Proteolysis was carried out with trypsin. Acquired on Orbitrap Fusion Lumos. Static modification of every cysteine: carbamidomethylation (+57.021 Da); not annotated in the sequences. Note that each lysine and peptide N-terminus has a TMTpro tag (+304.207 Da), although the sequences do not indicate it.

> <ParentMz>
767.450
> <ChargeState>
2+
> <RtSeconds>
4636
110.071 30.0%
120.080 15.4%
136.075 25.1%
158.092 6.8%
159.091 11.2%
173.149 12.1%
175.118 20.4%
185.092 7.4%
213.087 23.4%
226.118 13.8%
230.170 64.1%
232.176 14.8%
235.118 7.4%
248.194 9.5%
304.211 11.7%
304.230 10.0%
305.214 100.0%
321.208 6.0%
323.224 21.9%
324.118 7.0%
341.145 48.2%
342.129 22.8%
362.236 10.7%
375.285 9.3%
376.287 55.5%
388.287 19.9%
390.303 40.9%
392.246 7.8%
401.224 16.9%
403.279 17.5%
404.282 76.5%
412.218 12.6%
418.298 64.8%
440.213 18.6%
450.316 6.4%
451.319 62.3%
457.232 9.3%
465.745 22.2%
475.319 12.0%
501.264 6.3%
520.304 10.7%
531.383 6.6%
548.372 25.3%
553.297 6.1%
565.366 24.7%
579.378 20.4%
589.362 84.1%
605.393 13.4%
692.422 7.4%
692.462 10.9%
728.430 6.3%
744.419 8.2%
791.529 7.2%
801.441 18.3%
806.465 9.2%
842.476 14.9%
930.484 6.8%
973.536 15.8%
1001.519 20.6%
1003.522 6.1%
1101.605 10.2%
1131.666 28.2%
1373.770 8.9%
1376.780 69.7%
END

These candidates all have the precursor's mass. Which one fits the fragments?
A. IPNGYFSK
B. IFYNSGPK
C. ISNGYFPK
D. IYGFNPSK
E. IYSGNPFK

Answer: B

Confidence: 99%
Annotated peaks:
451.319  y1
548.372  y2
605.393  y3
692.422  y4
806.465  y5
418.298  b1
565.366  b2
728.430  b3
842.476  b4
390.303  a1
120.080  imm(F)
136.075  imm(Y)
305.214  cleaved tag